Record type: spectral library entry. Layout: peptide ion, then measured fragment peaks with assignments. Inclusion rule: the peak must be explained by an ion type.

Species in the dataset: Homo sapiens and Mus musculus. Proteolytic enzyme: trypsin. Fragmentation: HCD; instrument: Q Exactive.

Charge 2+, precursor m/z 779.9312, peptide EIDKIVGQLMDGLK
147.113  17% [y1]
215.139  26% [a2]
225.124  10% [b2-H2O]
243.134  3% [b2]
244.130  48% [DK internal]
260.197  6% [y2]
285.157  4% [VGQ internal]
317.218  34% [y3]
340.151  8% [b3-H2O]
357.214  8% [IDK internal]
358.161  6% [b3]
398.242  3% [IVGQ internal]
432.245  13% [y4]
468.245  8% [b4-H2O]
486.255  15% [b4]
563.289  15% [y5]
571.345  7% [a5]
581.330  31% [b5-H2O]
599.340  29% [b5]
670.411  3% [a6]
676.373  12% [y6]
680.399  7% [b6-H2O]
698.412  11% [b6]
804.431  5% [y7]
861.451  64% [y8]
942.511  3% [y9-H2O]
960.519  100% [y9]
1073.599  43% [y10]
1201.704  4% [y11]
1316.715  9% [y12]
Estimated probability: 0.99